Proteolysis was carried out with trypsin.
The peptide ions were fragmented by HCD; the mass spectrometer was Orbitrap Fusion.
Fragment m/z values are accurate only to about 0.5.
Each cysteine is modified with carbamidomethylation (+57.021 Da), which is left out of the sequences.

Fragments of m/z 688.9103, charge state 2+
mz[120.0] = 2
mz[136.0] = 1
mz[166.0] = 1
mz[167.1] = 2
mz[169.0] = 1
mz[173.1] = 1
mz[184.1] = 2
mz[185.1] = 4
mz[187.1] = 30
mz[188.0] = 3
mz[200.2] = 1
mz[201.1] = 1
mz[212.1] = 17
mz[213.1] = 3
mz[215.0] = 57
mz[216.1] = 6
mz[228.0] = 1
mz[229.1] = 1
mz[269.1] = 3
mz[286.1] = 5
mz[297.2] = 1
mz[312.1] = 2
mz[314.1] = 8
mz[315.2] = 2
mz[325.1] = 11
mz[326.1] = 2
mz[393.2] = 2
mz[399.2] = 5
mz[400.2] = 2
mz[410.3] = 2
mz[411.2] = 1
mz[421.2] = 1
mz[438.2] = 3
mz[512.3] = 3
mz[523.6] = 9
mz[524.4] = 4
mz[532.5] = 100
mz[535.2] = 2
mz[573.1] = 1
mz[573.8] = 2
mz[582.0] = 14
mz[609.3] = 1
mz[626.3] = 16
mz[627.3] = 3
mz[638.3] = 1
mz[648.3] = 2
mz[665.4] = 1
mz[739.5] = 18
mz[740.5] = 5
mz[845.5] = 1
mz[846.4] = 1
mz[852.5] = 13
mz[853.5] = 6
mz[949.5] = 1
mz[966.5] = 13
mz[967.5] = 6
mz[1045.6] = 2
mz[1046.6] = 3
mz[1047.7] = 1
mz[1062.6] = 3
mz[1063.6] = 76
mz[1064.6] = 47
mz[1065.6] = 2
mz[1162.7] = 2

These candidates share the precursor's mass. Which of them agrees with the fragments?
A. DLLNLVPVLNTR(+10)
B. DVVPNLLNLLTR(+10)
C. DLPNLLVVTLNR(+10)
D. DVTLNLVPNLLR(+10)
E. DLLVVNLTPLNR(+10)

DVVPNLLNLLTR(+10), choice B. Matching the b and y ions to the spectrum gives 4 for A, 16 for B, 3 for C, 7 for D and 2 for E.

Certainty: 99%
Marked peaks: 185.1 (y1), 399.2 (y3), 512.3 (y4), 626.3 (y5), 739.5 (y6), 852.5 (y7), 966.5 (y8), 1063.6 (y9), 532.5 (y9++), 582.0 (y10++), 215.0 (b2), 314.1 (b3), 638.3 (b6), 269.1 (y2-NH3), 1046.6 (y9-NH3), 393.2 (b4-H2O), 187.1 (a2), 400.2 (y3 13C), 627.3 (y5 13C), 740.5 (y6 13C), 853.5 (y7 13C), 967.5 (y8 13C), 1047.7 (y9-NH3 13C), 1064.6 (y9 13C)